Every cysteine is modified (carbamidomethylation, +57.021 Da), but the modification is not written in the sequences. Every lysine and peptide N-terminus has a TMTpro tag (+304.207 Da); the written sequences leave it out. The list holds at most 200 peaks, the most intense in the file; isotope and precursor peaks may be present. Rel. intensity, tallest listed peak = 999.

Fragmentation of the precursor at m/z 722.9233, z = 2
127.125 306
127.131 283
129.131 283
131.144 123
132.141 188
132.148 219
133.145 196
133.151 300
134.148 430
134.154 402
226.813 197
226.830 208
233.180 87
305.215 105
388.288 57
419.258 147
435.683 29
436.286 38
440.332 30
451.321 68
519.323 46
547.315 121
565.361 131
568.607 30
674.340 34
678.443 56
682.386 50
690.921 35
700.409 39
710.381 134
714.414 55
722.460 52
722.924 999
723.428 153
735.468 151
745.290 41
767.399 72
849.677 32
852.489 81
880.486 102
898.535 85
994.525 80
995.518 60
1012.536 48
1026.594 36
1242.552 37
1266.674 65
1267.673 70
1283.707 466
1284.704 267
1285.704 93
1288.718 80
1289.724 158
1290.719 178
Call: NQYGLNK, 99%
Modifications: only the fixed ones | Chemical formula: C52[13C]14H107N13[15N]4O18 | Calculated monoisotopic mass: 1443.8331 Da | Precursor mass error: -0.7 ppm | Share of listed intensity explained: 69% | Cleavages seen: 6 of 6 | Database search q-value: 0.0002 | From protein: ATP-dependent RNA helicase (dbpA, Q6MN67) | Species: Bdellovibrio bacteriovorus | Residues whose order the peaks leave open: none
Ion assignments: 127.125 tag reporter | 127.131 tag reporter | 129.131 tag reporter | 131.144 tag reporter | 132.141 tag reporter | 132.148 tag reporter | 133.145 tag reporter | 133.151 tag reporter | 134.148 tag reporter | 134.154 tag reporter | 305.215 tag ion | 419.258 b1 | 451.321 y1 | 519.323 a2 | 547.315 b2 | 565.361 y2 | 678.443 y3 | 682.386 a3 | 710.381 b3 | 714.414 precursor-NH3++ | 722.924 precursor++ | 723.428 precursor++ isotope | 735.468 y4 | 767.399 b4 | 852.489 a5 | 880.486 b5 | 898.535 y5 | 994.525 b6 | 1026.594 y6

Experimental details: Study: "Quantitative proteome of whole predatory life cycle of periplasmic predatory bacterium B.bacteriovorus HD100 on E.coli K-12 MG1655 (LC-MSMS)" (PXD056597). In terms of species, the sample is from Bdellovibrio bacteriovorus HD100. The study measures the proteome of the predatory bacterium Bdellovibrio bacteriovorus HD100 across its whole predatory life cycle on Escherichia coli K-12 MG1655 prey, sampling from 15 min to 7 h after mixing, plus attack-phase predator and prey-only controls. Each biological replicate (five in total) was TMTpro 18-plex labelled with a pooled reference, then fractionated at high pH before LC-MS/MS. Peptides were produced with trypsin as the protease. Measurements were performed with Orbitrap Fusion Lumos as the instrument.